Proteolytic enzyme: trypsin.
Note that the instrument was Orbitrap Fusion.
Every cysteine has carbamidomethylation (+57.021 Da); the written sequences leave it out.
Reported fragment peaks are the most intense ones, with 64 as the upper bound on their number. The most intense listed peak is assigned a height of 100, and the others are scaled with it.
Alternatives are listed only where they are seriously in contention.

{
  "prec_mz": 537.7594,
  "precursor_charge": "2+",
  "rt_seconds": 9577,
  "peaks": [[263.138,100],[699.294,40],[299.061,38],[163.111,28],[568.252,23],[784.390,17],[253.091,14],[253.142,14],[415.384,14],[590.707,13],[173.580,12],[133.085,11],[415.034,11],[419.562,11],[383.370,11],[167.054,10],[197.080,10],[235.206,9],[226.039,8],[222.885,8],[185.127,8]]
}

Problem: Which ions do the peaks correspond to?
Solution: 263.14 [y2 +PF] | 253.09 [b2 +HD] | 568.25 [b5 +PFA] | 699.29 [b6 +M]

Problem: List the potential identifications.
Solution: HDPFAMLPF
Conf.: very high, 99%